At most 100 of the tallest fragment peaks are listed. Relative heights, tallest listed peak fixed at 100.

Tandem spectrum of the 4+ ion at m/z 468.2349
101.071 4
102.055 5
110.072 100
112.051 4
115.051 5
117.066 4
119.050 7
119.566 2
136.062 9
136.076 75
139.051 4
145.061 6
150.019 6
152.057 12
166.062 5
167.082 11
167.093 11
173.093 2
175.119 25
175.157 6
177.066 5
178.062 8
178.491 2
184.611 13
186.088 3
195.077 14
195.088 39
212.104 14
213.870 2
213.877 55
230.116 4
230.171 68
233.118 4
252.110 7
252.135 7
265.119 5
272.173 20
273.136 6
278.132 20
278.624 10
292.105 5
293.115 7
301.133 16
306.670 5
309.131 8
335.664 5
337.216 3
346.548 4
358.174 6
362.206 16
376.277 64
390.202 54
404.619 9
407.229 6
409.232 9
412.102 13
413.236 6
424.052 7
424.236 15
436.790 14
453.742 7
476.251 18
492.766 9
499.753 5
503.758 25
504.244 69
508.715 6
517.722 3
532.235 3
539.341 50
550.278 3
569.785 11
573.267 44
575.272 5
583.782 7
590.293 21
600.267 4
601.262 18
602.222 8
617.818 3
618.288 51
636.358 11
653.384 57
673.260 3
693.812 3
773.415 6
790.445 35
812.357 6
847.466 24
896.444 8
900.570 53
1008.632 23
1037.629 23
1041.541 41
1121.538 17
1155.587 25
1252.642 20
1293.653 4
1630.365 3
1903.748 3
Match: (+229.16)-C(+57.02)NNPNGHGHNYK(+229.16) (confidence 99%)
Mods: a TMT 6/10/11-plex tag on the N-terminus, carbamidomethylation on C1 and a TMT 6/10/11-plex tag on K12 | Formula: C73[13C]8H122N24[15N]2O23S | Backbone bonds with an ion: 11 of 11 | From protein: 6-pyruvoyl tetrahydrobiopterin synthase (PTS, Q03393) | Species: Homo sapiens
Ions assigned: 110.07 (immonium H); 136.08 (immonium Y); 504.24 (b2); 230.17 (whole tag); 376.28 (y1); 653.38 (y3); 390.20 (b1); 618.29 (b3); 539.34 (y2); 1041.54 (y7); 195.09 (internal-GH); 790.45 (y4); 1155.59 (y8); 847.47 (y5); 590.29 (a3); 1252.64 (y9); 601.26 (b3-NH3); 476.25 (a2); 362.21 (a1); 424.24 (y5++); 212.10 (internal-NP); 636.36 (y3-NH3); 569.79 (y8-NH3++); 167.09 (internal-GH-CO); 492.77 (y6++); 309.13 (internal-NGH); 252.11 (internal-HN); 812.36 (b5-NH3); 773.42 (y4-NH3); 600.27 (internal-PNGHGH); 532.24 (b8-NH3++)

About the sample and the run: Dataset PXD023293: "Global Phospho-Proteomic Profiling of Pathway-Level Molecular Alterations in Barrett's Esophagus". Derived from Homo sapiens. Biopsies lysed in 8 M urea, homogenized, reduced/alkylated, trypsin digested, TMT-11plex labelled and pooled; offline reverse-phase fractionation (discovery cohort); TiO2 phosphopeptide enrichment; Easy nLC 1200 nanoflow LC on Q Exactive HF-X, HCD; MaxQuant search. Experimental condition: material: esophageal biopsy; multiplexed: Barrett's esophagus, paired adjacent normal and non-Barrett's control biopsies. Digestion was done with trypsin. Analysis was carried out on Q Exactive HF-X. The peak lists were processed by MaxQuant, which moves fragments of known charge to their 1+ m/z.